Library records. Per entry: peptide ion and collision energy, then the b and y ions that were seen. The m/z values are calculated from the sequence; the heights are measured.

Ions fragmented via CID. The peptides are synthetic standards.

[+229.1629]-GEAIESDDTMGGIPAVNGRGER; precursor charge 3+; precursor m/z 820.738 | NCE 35
344.678 2 y6++
361.183 3 y3+
394.212 1 y7++
416.234 11 b2+
429.731 8 y8++
478.257 20 y9++
487.271 15 b3+
534.799 3 y10++
563.310 4 y11++
574.306 14 y5+
591.821 6 y12++
600.355 22 b4+
657.341 6 y13++
688.349 8 y6+
707.865 100 y14++
729.398 30 b5+
765.378 89 y15++
787.417 6 y7+
816.430 1 b6+
858.454 6 y8+
866.408 33 y17++
930.929 3 y18++
931.457 54 b7+
955.507 25 y9+
987.471 6 y19++
1022.989 14 y20++
1046.484 60 b8+
1050.515 6 b19++
1068.591 1 y10+
1079.026 2 b20++
1087.511 5 y21++
1125.612 2 y11+
1143.547 38 b21++
1147.532 11 b9+
1182.634 2 y12+
1278.572 4 b10+
1335.594 2 b11+
1392.615 13 b12+
1414.722 2 y14+
1505.699 10 b13+
1529.749 1 y15+

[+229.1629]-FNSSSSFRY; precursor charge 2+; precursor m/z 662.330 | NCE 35
286.645 6 y4++
338.182 2 y2+
377.239 12 b1+
417.193 3 y7++
485.251 5 y3+
491.282 12 b2+
571.793 100 b8++
572.283 49 y4+
578.314 11 b3+
665.346 2 b4+
746.347 9 y6+
752.378 17 b5+
833.379 13 y7+
839.410 28 b6+
947.422 27 y8+
986.478 20 b7+

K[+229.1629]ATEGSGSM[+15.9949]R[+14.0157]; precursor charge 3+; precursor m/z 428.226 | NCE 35
189.135 4 y1+
212.105 3 y3++
240.615 1 y4++
265.679 16 b3++
284.131 15 y5++
312.642 51 y6++
330.200 20 b4++
336.170 14 y2+
358.711 38 b5++
377.163 18 y7++
402.227 100 b6++
423.202 7 y3+
429.302 14 b2+
430.737 7 b7++
474.253 8 b8++
480.223 66 y4+
530.350 23 b3+
547.771 5 b9++
567.255 22 y5+
624.277 38 y6+
659.393 22 b4+
716.414 7 b5+
753.320 3 y7+

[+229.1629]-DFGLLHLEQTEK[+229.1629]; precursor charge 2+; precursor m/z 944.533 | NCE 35
345.197 25 b1+
376.276 38 y1+
456.761 2 b6++
488.779 2 y6++
492.266 15 b2+
505.318 19 y2+
513.303 2 b7++
549.287 34 b3+
557.309 9 y7++
577.824 2 b8++
606.366 25 y3+
613.851 2 y8++
641.853 3 b9++
662.371 75 b4+
670.393 2 y9++
692.377 5 b10++
698.904 3 y10++
734.425 37 y4+
756.898 3 b11++
772.438 47 y11++
775.455 93 b5+
863.467 64 y5+
912.514 79 b6+
976.551 68 y6+
1025.598 29 b7+
1113.610 100 y7+
1154.641 34 b8+
1226.694 37 y8+
1282.699 14 b9+
1339.778 8 y9+
1383.747 5 b10+
1396.800 16 y10+
1512.790 19 b11+
1543.868 20 y11+

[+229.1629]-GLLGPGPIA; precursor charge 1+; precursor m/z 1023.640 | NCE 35
287.192 3 b1+
400.276 28 b2+
454.266 13 y5+
511.287 7 y6+
513.360 61 b3+
570.381 70 b4+
624.372 8 y7+
667.434 4 b5+
724.456 33 b6+
737.456 4 y8+
821.508 5 b7+
934.592 100 b8+

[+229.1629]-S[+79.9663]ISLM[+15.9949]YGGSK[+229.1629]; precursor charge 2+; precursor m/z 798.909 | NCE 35
376.276 11 y1+
397.169 9 b1+
463.308 5 y2+
510.253 2 b2+
520.329 10 y3+
577.351 21 y4+
597.285 3 b3+
710.369 7 b4+
740.414 100 y5+
857.404 10 b5+
887.449 20 y6+
1000.534 10 y7+
1020.467 10 b6+
1077.489 5 b7+
1087.566 25 y8+
1134.510 2 b8+
1200.650 15 y9+

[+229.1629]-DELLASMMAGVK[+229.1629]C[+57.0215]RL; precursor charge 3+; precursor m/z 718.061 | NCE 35
345.197 59 b1+
403.249 5 y4++
448.234 9 y3+
452.784 5 y5++
474.240 50 b2+
481.294 23 y6++
516.813 14 y7++
582.333 32 y8++
587.324 82 b3+
647.853 27 y9++
691.369 45 y10++
700.408 95 b4+
726.888 18 y11++
771.445 45 b5+
783.430 55 y12++
805.492 36 y4+
839.972 41 y13++
852.975 36 b12++
858.477 55 b6+
904.560 100 y5+
932.990 32 b13++
961.581 91 y6+
989.518 77 b7+
1011.041 9 b14++
1032.619 36 y7+
1120.558 9 b8+
1163.659 14 y8+
1191.595 9 b9+
1248.617 9 b10+
1294.699 9 y9+
1381.732 9 y10+
1452.769 5 y11+

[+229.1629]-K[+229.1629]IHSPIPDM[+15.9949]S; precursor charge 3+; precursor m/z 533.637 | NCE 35
253.085 3 y2+
419.289 3 b3++
450.200 12 y8++
462.805 3 b4++
465.165 31 y4+
506.742 8 y9++
511.332 3 b5++
567.874 100 b6++
673.913 26 b8++
675.302 3 y6+
747.431 2 b9++

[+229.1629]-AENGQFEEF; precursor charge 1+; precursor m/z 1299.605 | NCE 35
430.250 8 b2+
544.293 10 b3+
601.314 9 b4+
729.373 39 b5+
876.441 35 b6+
999.405 1 y8+
1005.484 71 b7+
1134.526 100 b8+

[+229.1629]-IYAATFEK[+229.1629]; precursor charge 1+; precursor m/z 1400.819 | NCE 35
505.318 39 y2+
506.318 66 b2+
577.355 72 b3+
648.392 68 b4+
652.387 54 y3+
749.440 67 b5+
753.434 65 y4+
824.472 54 y5+
895.509 40 y6+
896.508 100 b6+
1025.551 83 b7+
1058.572 67 y7+

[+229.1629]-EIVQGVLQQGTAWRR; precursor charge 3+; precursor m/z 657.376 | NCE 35
259.153 2 y3++
294.672 3 y4++
331.220 9 y2+
345.196 4 y5++
359.213 17 b1+
373.706 5 y6++
437.736 6 y7++
472.297 20 b2+
501.765 8 y8++
517.299 3 y3+
558.307 13 y9++
571.365 38 b3+
588.336 17 y4+
607.841 11 y10++
636.352 100 y11++
689.384 3 y5+
699.424 23 b4+
700.381 18 y12++
746.406 7 y6+
749.916 29 y13++
756.445 76 b5+
806.458 61 y14++
855.514 68 b6+
874.464 4 y7+
898.504 99 b14++
968.598 30 b7+
1002.523 3 y8+
1096.656 10 b8+
1115.607 2 y9+
1224.715 1 b9+
1271.697 3 y11+
1382.784 1 b11+
1639.901 2 b13+

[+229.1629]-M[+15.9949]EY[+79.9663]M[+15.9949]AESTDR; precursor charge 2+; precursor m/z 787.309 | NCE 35
290.146 6 y2+
377.206 10 b1+
391.194 9 y3+
478.226 100 y4+
506.248 15 b2+
599.210 1 y9++
607.268 9 y5+
678.305 12 y6+
749.278 8 b3+
825.341 2 y7+
896.313 5 b4+
967.350 11 b5+
1068.370 18 y8+
1096.393 51 b6+
1183.425 6 b7+
1197.413 10 y9+
1284.473 2 b8+
1399.500 46 b9+